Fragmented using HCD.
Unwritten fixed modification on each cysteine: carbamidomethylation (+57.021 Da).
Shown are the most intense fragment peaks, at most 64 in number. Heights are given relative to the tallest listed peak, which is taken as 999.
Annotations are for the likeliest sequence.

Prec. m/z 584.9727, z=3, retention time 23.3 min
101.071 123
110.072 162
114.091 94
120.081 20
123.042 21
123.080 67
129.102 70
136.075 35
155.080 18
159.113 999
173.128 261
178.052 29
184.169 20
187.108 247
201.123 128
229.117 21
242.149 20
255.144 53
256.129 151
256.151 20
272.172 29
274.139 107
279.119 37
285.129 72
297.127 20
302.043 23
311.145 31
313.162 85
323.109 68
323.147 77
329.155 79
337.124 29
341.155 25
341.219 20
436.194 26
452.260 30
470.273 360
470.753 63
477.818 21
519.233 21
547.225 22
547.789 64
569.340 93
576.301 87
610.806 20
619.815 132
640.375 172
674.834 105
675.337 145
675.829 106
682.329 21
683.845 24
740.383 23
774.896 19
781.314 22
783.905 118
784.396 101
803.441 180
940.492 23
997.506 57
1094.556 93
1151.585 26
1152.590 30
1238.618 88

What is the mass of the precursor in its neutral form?
The calculation (m/z − 1.00728) × 3 returns 1751.896 Da.

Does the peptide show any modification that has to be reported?
None to report.

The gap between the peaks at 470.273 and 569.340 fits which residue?
The two peaks differ by 99.067; this matches valine (V), residue mass 99.068.

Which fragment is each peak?
101.071 (imm Q) | 110.072 (imm H) | 136.075 (imm Y) | 155.080 (internal GP) | 159.113 (a2) | 173.128 (internal SL-CO) | 187.108 (b2) | 201.123 (internal SL) | 242.149 (internal LQ) | 255.144 (y2-NH3) | 256.129 (b3-H2O) | 272.172 (y2) | 274.139 (b3) | 452.260 (y4-H2O) | 470.273 (y4) | 470.753 (y8^2) | 547.789 (y10^2) | 569.340 (y5) | 576.301 (y11^2) | 610.806 (y12-H2O^2) | 619.815 (y12^2) | 640.375 (y6) | 674.834 (y13-H2O^2) | 675.337 (y13-NH3^2) | 682.329 (b14-NH3^2) | 683.845 (y13^2) | 740.383 (y14^2) | 774.896 (y15-H2O^2) | 783.905 (y15^2) | 803.441 (y7) | 940.492 (y8) | 997.506 (y9) | 1094.556 (y10) | 1151.585 (y11) | 1152.590 (y11 iso1) | 1238.618 (y12)

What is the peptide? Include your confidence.
SVSLQSGPGHYAVPTPR
Conf.: very strong, 99%
Not ruled out: none in contention

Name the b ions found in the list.
b2 and b3.

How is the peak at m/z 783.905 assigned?
The peak at m/z 783.905 comes from y15^2, that is, the last 15 residues (SLQSGPGHYAVPTPR), charge 2+.

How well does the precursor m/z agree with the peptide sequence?
Calc. m/z 584.9724, error +0.4 ppm.

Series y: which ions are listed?
y2, y4, y5, y6, y7, y8, y9, y10, y11, y12, y13, y14 and y15.